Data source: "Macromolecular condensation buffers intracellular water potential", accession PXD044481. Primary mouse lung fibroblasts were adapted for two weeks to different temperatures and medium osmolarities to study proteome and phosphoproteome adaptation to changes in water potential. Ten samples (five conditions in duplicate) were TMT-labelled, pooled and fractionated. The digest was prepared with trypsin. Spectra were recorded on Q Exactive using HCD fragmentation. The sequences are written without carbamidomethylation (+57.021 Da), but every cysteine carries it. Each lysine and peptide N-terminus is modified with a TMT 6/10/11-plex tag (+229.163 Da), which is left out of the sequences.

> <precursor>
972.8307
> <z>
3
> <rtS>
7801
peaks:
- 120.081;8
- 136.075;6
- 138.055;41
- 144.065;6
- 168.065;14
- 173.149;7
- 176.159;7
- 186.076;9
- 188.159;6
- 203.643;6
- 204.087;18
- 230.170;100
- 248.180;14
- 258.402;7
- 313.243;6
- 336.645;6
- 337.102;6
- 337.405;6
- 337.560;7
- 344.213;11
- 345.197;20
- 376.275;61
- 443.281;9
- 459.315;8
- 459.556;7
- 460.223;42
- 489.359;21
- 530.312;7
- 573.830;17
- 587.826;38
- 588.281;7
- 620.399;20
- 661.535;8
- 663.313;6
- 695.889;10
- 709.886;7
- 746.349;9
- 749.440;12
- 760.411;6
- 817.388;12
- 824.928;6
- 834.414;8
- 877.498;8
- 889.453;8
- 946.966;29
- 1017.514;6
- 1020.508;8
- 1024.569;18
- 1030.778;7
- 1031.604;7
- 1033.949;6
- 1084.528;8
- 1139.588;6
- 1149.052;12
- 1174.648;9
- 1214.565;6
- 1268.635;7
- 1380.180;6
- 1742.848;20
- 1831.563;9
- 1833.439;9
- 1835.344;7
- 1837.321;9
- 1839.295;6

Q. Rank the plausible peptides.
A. DDQGTAKPFTEEDFQEMIK
Posterior probability: 0.99

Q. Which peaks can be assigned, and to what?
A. F immonium (120.081), tag ion (230.170), b1 (345.197), y1 (376.275), b2 (460.223), y2 (489.359), b7^2 (587.826), b3 (588.281), y3 (620.399), b9^2 (709.886), b5 (746.349), y4 (749.440), b10^2 (760.411), b6 (817.388), b11^2 (824.928), y5 (877.498), b12^2 (889.453), b13^2 (946.966), b14^2 (1020.508), y6 (1024.569), b15^2 (1084.528), y7 (1139.588), b16^2 (1149.052), b7 (1174.648), b17^2 (1214.565), y8 (1268.635), y12 (1742.848)

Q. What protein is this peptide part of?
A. MAGUK p55 subfamily member 7 (Mpp7, Q8BVD5), residues 508 to 526.

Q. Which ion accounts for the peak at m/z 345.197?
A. The annotation at m/z 345.197 is b1, which stands for the first residue (D), charge 1+.